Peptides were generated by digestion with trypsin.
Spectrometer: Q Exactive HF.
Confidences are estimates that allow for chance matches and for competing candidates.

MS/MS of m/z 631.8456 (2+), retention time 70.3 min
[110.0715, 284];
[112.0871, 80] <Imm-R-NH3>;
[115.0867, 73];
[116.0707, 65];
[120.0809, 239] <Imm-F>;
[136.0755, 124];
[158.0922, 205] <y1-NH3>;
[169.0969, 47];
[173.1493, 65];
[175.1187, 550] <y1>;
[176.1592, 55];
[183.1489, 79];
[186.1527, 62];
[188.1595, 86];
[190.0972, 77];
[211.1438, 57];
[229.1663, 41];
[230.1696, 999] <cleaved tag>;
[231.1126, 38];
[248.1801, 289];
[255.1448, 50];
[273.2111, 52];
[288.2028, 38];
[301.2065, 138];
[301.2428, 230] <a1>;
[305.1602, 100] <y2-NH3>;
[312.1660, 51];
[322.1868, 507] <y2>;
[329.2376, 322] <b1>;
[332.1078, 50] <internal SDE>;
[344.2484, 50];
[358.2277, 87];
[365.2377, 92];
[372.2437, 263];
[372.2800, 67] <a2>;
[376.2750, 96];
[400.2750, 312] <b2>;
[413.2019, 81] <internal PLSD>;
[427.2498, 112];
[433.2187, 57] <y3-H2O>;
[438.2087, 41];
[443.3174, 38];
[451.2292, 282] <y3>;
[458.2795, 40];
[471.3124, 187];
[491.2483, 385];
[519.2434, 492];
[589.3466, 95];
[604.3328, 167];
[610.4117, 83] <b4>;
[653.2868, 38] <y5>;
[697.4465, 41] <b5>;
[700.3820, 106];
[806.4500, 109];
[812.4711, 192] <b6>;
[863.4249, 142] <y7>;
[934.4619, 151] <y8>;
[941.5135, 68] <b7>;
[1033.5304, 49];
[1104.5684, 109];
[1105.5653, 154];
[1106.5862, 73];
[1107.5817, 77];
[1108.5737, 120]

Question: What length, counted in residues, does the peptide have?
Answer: It contains 9 residues.

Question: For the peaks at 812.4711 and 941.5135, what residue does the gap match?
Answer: With a residue mass of 129.0426, glutamate (E) matches the gap of 129.0424.

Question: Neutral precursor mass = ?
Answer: 1261.677 Da, from (m/z − 1.00728) × 2.

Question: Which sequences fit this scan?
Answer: [TMT6plex]-VAPLSDEFR
Confidence: confident

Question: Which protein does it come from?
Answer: Apolipoprotein A-I (APOA1, A0A3Q2KK07), residues 120 to 128.